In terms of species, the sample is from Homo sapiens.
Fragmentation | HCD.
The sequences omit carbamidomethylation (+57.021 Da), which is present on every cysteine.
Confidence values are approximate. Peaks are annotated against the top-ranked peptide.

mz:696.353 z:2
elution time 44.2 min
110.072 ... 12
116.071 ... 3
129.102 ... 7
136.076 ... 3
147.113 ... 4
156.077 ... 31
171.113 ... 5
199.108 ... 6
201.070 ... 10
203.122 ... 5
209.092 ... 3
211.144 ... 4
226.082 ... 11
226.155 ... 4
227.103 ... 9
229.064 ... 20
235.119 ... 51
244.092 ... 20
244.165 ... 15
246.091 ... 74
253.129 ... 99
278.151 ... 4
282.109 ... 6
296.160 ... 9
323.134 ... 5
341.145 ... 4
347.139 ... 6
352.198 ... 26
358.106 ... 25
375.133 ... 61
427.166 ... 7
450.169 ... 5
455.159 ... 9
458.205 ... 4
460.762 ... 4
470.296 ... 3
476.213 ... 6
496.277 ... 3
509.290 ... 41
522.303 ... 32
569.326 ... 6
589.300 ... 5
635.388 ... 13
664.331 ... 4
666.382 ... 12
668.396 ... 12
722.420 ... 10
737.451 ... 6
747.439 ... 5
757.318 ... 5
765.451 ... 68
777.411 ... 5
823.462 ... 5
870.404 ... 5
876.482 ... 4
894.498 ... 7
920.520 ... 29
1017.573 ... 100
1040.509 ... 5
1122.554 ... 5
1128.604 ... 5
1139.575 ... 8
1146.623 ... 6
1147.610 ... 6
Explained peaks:
| m/z | ion |
|---|---|
| 156.077 | y1 +H |
| 253.129 | y2 +P |
| 352.198 | y3 +V |
| 522.303 | y5 +GL |
| 635.388 | y6 +L |
| 722.420 | y7 +S |
| 823.462 | y8 +T |
| 920.520 | y9 +P |
| 460.762 | y9²⁺ |
| 1017.573 | y10 +P |
| 509.290 | y10²⁺ |
| 1146.623 | y11 +E |
| 246.091 | b2 +MN |
| 375.133 | b3 +E |
| 757.318 | b7 |
| 870.404 | b8 +L |
| 1040.509 | b10 +GL |
| 1139.575 | b11 +V |
| 235.119 | y2-H2O |
| 1128.604 | y11-H2O |
| 229.064 | b2-NH3 |
| 358.106 | b3-NH3 |
| 455.159 | b4-NH3 |
| 1122.554 | b11-NH3 |
| 347.139 | a3 |
| 171.113 | int LG |
| 199.108 | int PT |
| 209.092 | int EP-H2O |
| 226.082 | int NE-H2O |
| 227.103 | int EP |
| 244.092 | int NE |
| 278.151 | int PPT-H2O |
| 296.160 | int PPT |
| 323.134 | int NEP-H2O |
| 341.145 | int NEP |
| 496.277 | int PPTSL |
| 569.326 | int PTSLGL |
| 110.072 | H immonium |
Peptide: MNEPPTSLGLVPH (99%)
PTMs: none | Molecular formula: C61H98N16O19S | Monoisotopic mass: 1390.6915 Da | Matched intensity: 78% | Backbone bonds with an ion: 10 of 12